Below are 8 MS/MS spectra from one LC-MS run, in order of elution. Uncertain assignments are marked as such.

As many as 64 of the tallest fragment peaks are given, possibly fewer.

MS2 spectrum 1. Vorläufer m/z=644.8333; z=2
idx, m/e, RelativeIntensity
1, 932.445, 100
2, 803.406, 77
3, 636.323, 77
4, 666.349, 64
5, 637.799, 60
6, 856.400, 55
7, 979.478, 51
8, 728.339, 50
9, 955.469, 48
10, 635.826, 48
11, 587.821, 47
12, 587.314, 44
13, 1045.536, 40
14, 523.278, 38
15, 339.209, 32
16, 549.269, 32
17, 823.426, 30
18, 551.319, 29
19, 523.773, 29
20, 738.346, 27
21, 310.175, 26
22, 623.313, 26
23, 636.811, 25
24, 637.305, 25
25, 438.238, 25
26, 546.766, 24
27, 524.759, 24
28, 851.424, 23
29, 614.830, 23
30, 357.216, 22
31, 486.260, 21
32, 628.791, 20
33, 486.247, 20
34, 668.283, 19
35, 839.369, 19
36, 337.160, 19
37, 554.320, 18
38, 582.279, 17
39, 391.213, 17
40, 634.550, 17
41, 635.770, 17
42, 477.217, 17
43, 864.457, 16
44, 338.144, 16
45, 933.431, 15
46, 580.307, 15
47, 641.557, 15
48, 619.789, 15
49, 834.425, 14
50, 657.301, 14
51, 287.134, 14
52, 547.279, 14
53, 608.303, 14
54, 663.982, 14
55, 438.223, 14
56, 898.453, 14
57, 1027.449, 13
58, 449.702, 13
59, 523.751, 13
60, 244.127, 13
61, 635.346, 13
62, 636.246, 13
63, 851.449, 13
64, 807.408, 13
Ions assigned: no ion series assigned
Peptide candidates: no reliable match

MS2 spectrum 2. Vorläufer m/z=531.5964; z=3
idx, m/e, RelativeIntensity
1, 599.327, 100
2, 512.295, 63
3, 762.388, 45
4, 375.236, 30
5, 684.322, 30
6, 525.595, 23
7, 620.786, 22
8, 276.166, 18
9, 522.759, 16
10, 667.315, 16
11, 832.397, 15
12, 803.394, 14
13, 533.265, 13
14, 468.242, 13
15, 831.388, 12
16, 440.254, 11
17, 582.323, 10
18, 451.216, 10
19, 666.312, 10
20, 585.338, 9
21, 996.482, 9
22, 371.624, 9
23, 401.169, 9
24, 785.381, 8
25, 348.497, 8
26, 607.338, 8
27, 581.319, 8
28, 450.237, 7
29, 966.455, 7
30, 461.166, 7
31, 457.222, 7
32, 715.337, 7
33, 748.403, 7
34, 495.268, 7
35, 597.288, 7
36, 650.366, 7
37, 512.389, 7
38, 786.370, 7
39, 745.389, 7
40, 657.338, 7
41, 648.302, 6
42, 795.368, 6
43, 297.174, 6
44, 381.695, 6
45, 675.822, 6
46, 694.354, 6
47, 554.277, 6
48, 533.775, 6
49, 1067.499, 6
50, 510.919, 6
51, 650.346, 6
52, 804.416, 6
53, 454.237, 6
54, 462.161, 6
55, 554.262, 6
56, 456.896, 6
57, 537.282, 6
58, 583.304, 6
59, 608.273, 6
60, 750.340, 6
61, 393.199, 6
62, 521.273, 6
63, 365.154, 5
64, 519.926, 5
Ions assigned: [(276.17, "y2 +TR"), (375.24, "y3 +V"), (512.30, "y4 +H"), (599.33, "y5 +S"), (762.39, "y6 +Y"), (381.70, "y6²⁺"), (996.48, "y8 +SF"), (554.26, "y9²⁺ +E(-h2o)"), (675.82, "y11²⁺ +DK"), (597.29, "b5"), (684.32, "b6 +S"), (831.39, "b7 +F"), (495.27, "y4-NH3"), (581.32, "y5-H2O"), (667.32, "y11-NH3²⁺"), (468.24, "b4-H2O"), (666.31, "b6-H2O"), (803.39, "a7"), (525.60, "precursor-H2O³⁺")]
Peptide candidates:
1. ELDKE(-h2o)SFYSHVTR | 0.55
2. ELDKES(-h2o)FYSHVTR | 0.20
3. ELD(-h2o)KESFYSHVTR | 0.10
Localization is not certain.
Protein: Ubiquitin carboxyl-terminal hydrolase (XAT740_LOCUS2890, A0A813SSN1)
Residues: 191-203

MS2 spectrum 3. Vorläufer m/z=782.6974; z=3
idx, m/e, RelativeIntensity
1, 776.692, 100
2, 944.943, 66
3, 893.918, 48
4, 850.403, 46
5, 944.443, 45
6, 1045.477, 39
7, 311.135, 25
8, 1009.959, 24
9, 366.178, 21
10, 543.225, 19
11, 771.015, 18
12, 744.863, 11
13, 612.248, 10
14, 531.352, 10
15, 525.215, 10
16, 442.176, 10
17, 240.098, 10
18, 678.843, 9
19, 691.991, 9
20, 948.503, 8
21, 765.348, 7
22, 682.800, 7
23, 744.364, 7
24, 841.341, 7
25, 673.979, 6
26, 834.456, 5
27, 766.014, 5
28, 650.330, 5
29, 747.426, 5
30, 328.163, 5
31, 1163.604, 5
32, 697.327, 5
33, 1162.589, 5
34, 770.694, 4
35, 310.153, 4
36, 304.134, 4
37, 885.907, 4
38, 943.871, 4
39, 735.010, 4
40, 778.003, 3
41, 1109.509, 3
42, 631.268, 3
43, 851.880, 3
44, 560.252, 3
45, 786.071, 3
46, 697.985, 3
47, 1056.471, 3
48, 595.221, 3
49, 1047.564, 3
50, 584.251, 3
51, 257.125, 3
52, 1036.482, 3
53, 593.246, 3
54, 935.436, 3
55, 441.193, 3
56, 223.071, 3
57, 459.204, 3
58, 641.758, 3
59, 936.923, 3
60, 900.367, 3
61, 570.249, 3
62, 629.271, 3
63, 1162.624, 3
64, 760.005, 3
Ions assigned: no ion series assigned
Peptide candidates: unknown

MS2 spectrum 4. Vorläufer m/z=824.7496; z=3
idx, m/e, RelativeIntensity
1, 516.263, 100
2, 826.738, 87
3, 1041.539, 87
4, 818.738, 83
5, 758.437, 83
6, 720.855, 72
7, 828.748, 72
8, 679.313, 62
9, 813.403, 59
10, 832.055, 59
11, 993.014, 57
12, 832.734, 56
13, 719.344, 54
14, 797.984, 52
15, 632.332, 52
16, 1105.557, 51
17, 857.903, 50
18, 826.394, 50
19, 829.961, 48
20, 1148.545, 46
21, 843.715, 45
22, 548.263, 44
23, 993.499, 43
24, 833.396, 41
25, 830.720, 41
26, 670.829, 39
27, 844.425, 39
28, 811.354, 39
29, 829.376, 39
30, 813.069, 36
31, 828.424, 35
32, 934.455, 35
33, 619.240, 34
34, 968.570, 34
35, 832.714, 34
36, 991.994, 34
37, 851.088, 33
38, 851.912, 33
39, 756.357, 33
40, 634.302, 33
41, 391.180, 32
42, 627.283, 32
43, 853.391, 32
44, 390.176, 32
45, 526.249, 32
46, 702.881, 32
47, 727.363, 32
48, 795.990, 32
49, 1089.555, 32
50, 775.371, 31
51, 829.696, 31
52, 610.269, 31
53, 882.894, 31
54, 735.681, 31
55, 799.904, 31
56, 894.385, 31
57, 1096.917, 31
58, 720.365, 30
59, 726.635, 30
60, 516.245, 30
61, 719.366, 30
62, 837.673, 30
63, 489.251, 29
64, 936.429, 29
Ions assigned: [(632.33, "y6"), (719.37, "y7 +S"), (934.46, "y9 +NT"), (516.26, "y10²⁺ +P"), (991.99, "y19²⁺"), (1041.54, "y20²⁺ +V"), (1105.56, "y21²⁺ +Q"), (390.18, "b3 +NFQ"), (489.25, "b4 +V"), (758.44, "b6 +LR"), (968.57, "b8 +PI"), (720.86, "b13²⁺"), (818.74, "precursor-NH3³⁺"), (720.37, "y7+i")]
Peptide candidates:
1. NFQVLRPIDGENGPNTSGTVAER as its M+1 isotope | 0.90
Molecular formula: C104H167N33O37

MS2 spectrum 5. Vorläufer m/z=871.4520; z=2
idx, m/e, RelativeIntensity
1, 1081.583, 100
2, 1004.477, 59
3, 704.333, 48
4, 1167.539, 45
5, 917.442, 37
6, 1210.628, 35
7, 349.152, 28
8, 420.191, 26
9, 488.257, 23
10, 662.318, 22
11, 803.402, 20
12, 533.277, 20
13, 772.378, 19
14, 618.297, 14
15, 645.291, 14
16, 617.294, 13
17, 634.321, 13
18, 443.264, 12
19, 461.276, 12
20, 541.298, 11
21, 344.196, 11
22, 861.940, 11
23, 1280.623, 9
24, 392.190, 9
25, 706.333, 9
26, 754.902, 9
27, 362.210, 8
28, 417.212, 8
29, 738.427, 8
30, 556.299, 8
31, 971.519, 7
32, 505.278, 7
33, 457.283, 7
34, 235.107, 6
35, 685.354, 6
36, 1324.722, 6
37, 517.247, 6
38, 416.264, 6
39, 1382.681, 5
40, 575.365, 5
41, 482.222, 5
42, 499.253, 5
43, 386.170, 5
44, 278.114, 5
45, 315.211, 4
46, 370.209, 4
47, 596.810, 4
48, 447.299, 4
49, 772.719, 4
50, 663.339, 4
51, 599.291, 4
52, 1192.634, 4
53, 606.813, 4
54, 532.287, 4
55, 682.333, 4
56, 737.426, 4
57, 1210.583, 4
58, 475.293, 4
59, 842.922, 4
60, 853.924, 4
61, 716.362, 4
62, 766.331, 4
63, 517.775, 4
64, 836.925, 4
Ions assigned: [(488.26, "y4"), (617.29, "y5 +E"), (704.33, "y6 +S"), (803.40, "y7 +V"), (917.44, "y8 +N"), (1004.48, "y9 +S"), (1167.54, "y10 +Y"), (1280.62, "y11 +L"), (461.28, "b4"), (737.43, "b6 +LY"), (599.29, "y5-H2O"), (682.33, "y12-H2O²⁺"), (443.26, "b4-H2O"), (861.94, "precursor-H2O²⁺"), (344.20, "LFT-H2O internal"), (362.21, "LFT internal"), (475.29, "LFTL internal"), (618.30, "y5+i"), (738.43, "b6+i")]
Peptide candidates:
1. VLFTLYSNVSENAQR as its M+1 isotope | 0.99
Molecular formula: C77H121N21O25

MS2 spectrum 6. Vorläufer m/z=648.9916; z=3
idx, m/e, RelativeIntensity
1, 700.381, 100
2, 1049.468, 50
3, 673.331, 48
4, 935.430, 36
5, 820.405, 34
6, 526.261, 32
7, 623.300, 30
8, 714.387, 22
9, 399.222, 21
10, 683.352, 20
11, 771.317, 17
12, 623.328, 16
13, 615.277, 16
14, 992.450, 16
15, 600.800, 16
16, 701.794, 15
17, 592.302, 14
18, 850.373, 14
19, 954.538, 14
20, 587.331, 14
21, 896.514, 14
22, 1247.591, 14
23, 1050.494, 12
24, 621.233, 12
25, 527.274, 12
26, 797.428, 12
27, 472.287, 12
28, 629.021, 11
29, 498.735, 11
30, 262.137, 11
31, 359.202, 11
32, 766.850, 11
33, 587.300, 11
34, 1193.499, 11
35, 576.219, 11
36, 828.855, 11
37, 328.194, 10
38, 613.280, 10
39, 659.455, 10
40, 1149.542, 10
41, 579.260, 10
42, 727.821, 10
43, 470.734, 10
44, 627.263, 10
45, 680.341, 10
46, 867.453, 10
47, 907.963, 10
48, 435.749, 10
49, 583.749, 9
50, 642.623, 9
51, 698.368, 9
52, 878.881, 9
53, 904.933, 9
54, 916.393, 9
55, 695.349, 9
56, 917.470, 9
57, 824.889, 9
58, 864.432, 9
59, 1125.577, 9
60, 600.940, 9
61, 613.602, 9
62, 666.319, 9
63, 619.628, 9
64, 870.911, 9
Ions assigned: [(526.26, "y4"), (673.33, "y5 +F"), (820.41, "y6 +F"), (935.43, "y7 +D"), (992.45, "y8 +G"), (1049.47, "y9 +G"), (623.30, "y11²⁺ +PV"), (587.30, "b5"), (700.38, "b6 +L"), (797.43, "b7 +P"), (399.22, "b7²⁺"), (896.51, "b8 +V"), (1125.58, "b11 +GGD"), (683.35, "b6-NH3")]
Peptide candidates:
1. MNGK(cam)VLPVGGDFFSYTR | 0.60
2. (cam)-MNGKVLPVGGDFFSYTR | 0.10
Localization is not certain.

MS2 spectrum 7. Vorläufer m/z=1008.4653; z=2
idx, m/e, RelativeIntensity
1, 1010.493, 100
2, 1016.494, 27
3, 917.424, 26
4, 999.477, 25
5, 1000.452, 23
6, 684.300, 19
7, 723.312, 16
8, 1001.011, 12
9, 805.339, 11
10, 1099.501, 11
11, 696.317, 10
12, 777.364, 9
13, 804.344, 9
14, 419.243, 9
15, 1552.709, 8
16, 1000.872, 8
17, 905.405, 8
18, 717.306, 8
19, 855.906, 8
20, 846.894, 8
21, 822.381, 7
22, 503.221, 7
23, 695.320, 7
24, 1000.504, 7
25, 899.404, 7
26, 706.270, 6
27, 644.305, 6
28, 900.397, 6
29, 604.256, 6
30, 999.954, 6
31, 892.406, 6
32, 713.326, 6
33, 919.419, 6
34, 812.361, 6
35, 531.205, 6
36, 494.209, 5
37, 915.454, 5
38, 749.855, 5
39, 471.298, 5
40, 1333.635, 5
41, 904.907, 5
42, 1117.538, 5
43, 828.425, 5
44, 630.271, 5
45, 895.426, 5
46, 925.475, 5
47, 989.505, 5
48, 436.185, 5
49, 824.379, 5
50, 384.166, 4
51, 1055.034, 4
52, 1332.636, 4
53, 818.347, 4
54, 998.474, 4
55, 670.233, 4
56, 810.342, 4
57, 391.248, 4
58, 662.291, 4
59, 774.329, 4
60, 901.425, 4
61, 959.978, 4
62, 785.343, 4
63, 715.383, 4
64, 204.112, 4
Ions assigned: [(684.30, "y6"), (812.36, "y7 +Q"), (899.40, "y8 +S"), (1000.45, "y9 +T"), (1099.50, "y10 +V"), (644.31, "b6"), (804.34, "b7 +C(cam)"), (917.42, "b8 +I"), (1016.49, "b9 +V"), (1117.54, "b10 +T"), (1332.64, "b12 +SQ"), (1552.71, "b14 +YG"), (503.22, "y5-H2O"), (998.47, "b9-H2O"), (999.48, "precursor-H2O²⁺"), (999.95, "precursor-NH3²⁺"), (436.19, "SQYG internal"), (531.21, "PC(cam)C(cam)I internal"), (630.27, "PC(cam)C(cam)IV internal"), (1333.64, "b12+i")]
Peptide candidates:
1. LVSSPC(cam)C(cam)IVTSQYGWSAT | 0.90
Molecular formula: C87H134N22O29S2

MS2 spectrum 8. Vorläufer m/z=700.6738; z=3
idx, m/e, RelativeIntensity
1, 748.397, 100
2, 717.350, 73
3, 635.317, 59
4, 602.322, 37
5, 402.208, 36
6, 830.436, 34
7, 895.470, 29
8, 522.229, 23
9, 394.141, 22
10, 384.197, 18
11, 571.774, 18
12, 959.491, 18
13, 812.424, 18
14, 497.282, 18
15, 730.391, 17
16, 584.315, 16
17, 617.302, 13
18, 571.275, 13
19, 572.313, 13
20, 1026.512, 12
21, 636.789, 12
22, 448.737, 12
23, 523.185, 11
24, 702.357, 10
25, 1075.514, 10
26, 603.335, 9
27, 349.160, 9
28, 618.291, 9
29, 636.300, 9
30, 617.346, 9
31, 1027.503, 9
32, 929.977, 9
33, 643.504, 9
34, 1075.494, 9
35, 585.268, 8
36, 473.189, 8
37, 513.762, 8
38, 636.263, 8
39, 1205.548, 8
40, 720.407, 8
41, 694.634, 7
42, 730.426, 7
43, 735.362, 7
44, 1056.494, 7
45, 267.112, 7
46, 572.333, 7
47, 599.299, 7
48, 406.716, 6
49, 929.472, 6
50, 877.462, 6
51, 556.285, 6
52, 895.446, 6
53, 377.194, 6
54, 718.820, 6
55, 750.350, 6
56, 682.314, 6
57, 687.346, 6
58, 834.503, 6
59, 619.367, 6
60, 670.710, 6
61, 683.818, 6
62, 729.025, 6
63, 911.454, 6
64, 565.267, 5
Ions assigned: [(402.21, "y4"), (602.32, "y6 +SI"), (717.35, "y7 +D"), (830.44, "y8 +I"), (959.49, "y9 +E"), (1205.55, "y11 +MD"), (267.11, "b2 +EH"), (522.23, "b5 +APS"), (635.32, "b6 +I"), (748.40, "b7 +I"), (895.47, "b8 +F"), (1026.51, "b9 +M"), (513.76, "b9²⁺"), (571.28, "b10²⁺ +D"), (384.20, "y4-H2O"), (497.28, "y5-H2O"), (584.32, "y6-H2O"), (812.42, "y8-H2O"), (406.72, "y8-H2O²⁺"), (1056.49, "y10-H2O"), (617.30, "b6-H2O"), (730.39, "b7-H2O"), (877.46, "b8-H2O"), (720.41, "a7"), (394.14, "FMD internal"), (473.19, "DEID internal"), (523.19, "FMDE internal")]
Peptide candidates:
1. EHAPSIIFMDEIDSIGST(-h2o)R | 0.50
2. EHAPSIIFMDEIDSIGS(-h2o)TR | 0.35
Localization is not certain.

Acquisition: Origin (species): Adineta vaga. Experimental condition: material: whole animal soluble protein extract. The protein sample was treated with trypsin for digestion. Analysis was carried out on timsTOF Pro.